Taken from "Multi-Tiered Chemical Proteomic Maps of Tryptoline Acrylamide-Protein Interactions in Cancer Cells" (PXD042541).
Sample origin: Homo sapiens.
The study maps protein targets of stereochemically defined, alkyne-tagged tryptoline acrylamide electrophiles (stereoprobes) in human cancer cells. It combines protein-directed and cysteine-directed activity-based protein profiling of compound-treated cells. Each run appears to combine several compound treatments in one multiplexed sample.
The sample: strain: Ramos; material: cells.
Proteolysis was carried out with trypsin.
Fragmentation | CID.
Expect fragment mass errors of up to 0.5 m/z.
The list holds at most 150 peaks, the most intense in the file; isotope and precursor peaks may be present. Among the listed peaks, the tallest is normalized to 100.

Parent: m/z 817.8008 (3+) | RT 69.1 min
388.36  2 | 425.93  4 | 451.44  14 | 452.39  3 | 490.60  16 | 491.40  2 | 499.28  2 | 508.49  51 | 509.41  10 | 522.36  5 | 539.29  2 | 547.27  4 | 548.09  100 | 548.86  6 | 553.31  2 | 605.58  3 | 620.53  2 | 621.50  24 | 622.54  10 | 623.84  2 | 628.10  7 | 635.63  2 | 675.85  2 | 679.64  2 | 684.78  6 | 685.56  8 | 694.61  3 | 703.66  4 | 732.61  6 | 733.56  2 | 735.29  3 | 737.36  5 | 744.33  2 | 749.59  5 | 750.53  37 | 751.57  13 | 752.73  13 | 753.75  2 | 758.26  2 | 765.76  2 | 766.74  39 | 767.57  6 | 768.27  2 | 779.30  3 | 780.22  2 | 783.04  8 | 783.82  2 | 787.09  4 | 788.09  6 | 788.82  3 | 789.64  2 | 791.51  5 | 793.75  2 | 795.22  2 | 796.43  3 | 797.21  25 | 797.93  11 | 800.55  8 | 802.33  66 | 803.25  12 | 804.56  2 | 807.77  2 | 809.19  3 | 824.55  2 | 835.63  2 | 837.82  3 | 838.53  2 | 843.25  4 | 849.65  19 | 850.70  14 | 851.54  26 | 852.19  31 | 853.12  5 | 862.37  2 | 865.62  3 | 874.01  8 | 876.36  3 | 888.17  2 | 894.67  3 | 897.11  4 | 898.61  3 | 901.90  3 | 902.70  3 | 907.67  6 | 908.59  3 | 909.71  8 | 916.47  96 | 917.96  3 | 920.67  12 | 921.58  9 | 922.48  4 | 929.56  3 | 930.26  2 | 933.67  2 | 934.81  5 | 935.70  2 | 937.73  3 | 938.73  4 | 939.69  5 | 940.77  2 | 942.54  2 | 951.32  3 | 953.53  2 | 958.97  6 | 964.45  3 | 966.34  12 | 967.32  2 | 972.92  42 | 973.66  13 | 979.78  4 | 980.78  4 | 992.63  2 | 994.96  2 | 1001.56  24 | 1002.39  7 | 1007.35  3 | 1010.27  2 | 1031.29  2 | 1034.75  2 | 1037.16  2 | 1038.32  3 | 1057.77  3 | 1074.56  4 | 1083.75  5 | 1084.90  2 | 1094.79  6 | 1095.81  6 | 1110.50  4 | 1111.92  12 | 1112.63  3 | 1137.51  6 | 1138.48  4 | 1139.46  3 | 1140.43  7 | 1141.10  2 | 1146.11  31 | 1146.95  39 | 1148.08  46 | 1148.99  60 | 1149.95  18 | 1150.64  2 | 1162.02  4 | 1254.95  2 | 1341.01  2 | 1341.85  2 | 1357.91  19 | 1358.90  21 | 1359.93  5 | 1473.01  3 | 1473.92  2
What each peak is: 451.44 y1; 508.49 y2; 621.50 y3; 750.53 y4; 849.65 y5; 920.67 y6; 1083.75 y7; 1357.91 y9; 979.78 b3; 490.60 b3(2+); 1094.79 b4; 548.09 b4(2+); 766.74 b7(2+); 802.33 b8(2+); 851.54 b9(2+); 916.47 b10(2+); 972.92 b11(2+); 452.39 y1 M+1; 509.41 y2 M+1; 622.54 y3 M+1; 751.57 y4 M+1; 921.58 y6 M+1; 1084.90 y7 M+1
Interpretation: [TMTpro]-K[TMTpro]LEN[Deamidated]C[Carbamidomethyl]NYAVELGK[TMTpro] (prob. 98%)
Modified residues: a TMTpro tag on the N-terminus, a TMTpro tag on K1, deamidation on N4, carbamidomethylation on C5 and a TMTpro tag on K13
Chemical formula: C90[13C]21H182N20[15N]6O32S
Explained intensity: 45%
Backbone bonds with an ion: 9 of 12
Measured neutral mass: 2450.381 Da
Order not shown by the fragments: K1-E3, C5-N6